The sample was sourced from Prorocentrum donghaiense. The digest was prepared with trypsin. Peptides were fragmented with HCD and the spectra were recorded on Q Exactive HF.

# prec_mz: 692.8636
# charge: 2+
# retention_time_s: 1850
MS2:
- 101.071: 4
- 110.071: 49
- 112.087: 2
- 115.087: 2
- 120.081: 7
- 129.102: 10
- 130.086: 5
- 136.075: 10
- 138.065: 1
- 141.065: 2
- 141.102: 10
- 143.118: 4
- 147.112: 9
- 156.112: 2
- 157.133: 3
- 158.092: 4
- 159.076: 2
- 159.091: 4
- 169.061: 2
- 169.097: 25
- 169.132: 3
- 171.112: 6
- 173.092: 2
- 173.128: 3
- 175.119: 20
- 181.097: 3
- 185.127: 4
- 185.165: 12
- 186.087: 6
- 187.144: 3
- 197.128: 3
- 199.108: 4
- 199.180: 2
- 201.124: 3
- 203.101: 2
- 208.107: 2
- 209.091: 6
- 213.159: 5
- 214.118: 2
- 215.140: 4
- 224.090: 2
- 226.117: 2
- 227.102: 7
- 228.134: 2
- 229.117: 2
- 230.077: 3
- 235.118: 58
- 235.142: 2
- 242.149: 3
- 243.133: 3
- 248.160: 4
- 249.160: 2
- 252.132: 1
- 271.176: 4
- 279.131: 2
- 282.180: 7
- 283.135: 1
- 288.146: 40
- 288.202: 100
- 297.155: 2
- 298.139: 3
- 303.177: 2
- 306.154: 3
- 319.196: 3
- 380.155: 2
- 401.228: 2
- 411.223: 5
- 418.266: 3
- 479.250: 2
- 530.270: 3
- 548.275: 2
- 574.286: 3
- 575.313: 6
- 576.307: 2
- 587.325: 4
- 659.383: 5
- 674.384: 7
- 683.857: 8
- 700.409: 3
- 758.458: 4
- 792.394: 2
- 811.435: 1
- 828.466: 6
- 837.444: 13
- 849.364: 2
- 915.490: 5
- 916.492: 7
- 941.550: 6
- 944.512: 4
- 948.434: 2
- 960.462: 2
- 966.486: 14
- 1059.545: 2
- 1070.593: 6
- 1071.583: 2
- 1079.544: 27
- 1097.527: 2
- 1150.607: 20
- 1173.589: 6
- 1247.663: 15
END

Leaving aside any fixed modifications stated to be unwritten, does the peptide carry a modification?
No, none to report.

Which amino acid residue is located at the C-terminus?
The residue is arginine (R).

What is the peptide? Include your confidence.
HPAIEYVTADLR
Est. probability: 0.99

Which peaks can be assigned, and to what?
175.119 = y1, 288.202 = y2, 575.313 = y5, 674.384 = y6, 837.444 = y7, 966.486 = y8, 1150.607 = y10, 1247.663 = y11, 235.118 = b2, 306.154 = b3, 548.275 = b5, 1097.527 = b10, 158.092 = y1-NH3, 271.176 = y2-NH3, 288.146 = b3-H2O, 401.228 = b4-H2O, 530.270 = b5-H2O, 683.857 = p-H2O++, 141.102 = internal-PA-CO, 157.133 = internal-AI-CO, 169.097 = internal-PA, 173.092 = internal-TA, 173.128 = internal-VT-CO, 185.127 = internal-AI, 201.124 = internal-VT, 215.140 = internal-IE-CO, 229.117 = internal-DL, 243.133 = internal-IE, 282.180 = internal-PAI, 411.223 = internal-PAIE, 574.286 = internal-PAIEY, 110.071 = immonium H, 112.087 = immonium R-NH3, 136.075 = immonium Y

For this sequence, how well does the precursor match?
We calculate m/z 692.8646, so the error is -1.5 ppm.

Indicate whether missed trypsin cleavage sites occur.
None present.